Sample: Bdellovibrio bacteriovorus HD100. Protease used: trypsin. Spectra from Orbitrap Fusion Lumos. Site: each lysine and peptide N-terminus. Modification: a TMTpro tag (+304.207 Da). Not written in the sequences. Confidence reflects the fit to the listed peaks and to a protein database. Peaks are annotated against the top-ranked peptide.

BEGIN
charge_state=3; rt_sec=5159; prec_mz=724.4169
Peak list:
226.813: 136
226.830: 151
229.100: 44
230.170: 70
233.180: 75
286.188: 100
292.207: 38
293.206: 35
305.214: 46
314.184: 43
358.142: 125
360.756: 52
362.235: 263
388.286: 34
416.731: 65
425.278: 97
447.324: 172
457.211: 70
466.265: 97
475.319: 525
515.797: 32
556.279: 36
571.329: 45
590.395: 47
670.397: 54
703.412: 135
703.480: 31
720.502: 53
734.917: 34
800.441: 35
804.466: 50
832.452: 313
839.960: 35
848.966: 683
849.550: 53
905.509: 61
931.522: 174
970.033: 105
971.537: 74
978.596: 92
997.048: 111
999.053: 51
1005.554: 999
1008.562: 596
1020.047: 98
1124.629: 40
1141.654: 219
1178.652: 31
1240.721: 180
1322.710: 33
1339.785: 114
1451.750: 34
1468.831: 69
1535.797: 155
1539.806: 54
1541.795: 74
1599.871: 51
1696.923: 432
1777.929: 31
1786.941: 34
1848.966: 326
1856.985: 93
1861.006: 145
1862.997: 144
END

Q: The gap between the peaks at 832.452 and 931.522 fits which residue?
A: The match is valine (V): gap 99.070, residue mass 99.068.

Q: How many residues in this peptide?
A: The peptide has 13 residues.

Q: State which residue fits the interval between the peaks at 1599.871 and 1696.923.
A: They sit 97.052 apart, and that matches proline (P) (residue mass 97.053).

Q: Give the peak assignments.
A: 720.502 y3 +LKR, 360.756 y3++, 849.550 y4 +E, 425.278 y4++, 978.596 y5 +E, 1141.654 y6 +Y, 571.329 y6++, 1240.721 y7 +V, 1339.785 y8 +V, 670.397 y8++, 1468.831 y9 +E, 734.917 y9++, 1599.871 y10 +M, 800.441 y10++, 1696.923 y11 +P, 848.966 y11++, 905.509 y12++ +L, 362.235 b1 +G, 475.319 b2 +L, 703.412 b4 +PM, 832.452 b5 +E, 931.522 b6 +V, 1451.750 b10, 590.395 y2-NH3, 703.480 y3-NH3, 1124.629 y6-NH3, 839.960 y11-H2O++, 447.324 a2, 804.466 a5, 229.100 internal PM, 358.142 internal PME, 457.211 internal PMEV, 556.279 internal PMEVV, 305.214 tag ion

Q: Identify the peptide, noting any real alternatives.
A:
  GLPMEVVYEELKR (near certain)

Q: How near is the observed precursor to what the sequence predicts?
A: That is an error of -1.3 ppm, since the calculated m/z is 724.4178.

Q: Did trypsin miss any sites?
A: 1 altogether: after K12.

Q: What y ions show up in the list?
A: y3, y4, y5, y6, y7, y8, y9, y10, y11 and y12.